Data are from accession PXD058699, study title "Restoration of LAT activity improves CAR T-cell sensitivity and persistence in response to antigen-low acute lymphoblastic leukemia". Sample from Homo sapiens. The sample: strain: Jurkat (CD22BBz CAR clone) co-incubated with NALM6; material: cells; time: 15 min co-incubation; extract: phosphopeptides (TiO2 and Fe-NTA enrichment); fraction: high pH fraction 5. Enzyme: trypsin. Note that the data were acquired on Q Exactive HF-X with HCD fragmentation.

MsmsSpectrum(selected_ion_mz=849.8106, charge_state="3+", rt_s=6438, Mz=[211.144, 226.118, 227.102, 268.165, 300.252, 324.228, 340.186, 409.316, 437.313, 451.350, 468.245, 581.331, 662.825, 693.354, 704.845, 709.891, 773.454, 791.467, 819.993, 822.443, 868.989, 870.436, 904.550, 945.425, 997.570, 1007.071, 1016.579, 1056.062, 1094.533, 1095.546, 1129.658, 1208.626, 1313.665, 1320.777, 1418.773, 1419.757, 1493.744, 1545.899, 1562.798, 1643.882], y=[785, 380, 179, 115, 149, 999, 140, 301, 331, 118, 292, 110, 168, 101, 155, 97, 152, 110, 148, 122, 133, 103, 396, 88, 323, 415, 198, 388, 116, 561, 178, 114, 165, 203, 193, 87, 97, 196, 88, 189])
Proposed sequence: LPLLPELQPQPLLPQHDS[+79.9663]PAK[+4.0251]K[+4.0251]
Estimated confidence: 90%
Lower-ranked matches: -
Modified residues: phosphorylation on S18, a SILAC label on K21 and a SILAC label on K22; Chemical formula: C114H180[2H]8N29O34P; Error: -0.5 ppm; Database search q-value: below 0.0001; Protein match: Pantothenate kinase 1 (PANK1, Q8TE04); Precursor neutral mass: 2546.410 Da; Order not fixed by the main ion series: L1-P2, P5-Q8, P9-Q10, P11-L12, P14-Q15, H16-S18, P19-K22
Peak identities: b2 (211.144); internal QP (226.118); internal PE (227.102); b3 (324.228); internal LPE (340.186); a4 (409.316); b4 (437.313); y4 (451.350); internal PELQ (468.245); internal PELQPQ (693.354); y12++ (709.891); y14-H3PO4++ (773.454); y14++ (822.443); y7 (870.436); b8 (904.550); y9-H3PO4 (997.570); y18-H3PO4++ (1007.071); y18++ (1056.062); y9 (1095.546); b10 (1129.658); y10 (1208.626); y12-H3PO4 (1320.777); y12 (1418.773); y14-H3PO4 (1545.899); y14 (1643.882)